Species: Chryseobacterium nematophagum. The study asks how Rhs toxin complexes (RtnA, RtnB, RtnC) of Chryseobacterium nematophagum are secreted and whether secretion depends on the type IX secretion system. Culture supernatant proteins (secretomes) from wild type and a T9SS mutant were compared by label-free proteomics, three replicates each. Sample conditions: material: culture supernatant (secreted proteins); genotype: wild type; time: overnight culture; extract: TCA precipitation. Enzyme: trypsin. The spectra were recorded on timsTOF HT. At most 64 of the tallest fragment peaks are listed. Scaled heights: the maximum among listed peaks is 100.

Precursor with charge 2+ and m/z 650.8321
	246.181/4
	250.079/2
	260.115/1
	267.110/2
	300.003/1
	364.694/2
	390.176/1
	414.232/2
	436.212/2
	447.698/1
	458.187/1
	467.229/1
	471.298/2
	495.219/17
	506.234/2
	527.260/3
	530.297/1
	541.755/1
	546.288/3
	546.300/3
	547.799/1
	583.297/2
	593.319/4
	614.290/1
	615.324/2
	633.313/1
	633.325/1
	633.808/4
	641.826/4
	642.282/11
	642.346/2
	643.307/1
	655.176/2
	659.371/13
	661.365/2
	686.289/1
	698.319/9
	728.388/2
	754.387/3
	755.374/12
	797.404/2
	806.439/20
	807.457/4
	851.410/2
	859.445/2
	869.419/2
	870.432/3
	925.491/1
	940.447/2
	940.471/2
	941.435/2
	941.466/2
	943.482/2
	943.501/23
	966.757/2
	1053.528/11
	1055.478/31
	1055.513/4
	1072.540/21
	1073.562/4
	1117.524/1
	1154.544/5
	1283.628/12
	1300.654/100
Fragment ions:
246.181,y2
267.110,int EH
414.232,y4-H2O
495.219,b4
527.260,int LEHF
546.288,y5
593.319,y10++
614.290,a5
641.826,precursor-H2O++
642.282,b5
642.346,y6-NH3
659.371,y6
755.374,b6
806.439,y7
851.410,b7-H2O
869.419,b7
925.491,y8-H2O
940.447,b8
943.501,y8
1055.478,b9
1055.513,y9-NH3
1072.540,y9
1154.544,b10
1300.654,precursor
Suggested sequence: DLEHFLNADVK
How sure: 0.99
Next best: none close
Modifications: none | Calculated monoisotopic mass: 1299.6459 Da | Mass error: +2.9 ppm | Backbone bonds with an ion: 10 of 10 | Precursor neutral mass: 1299.650 Da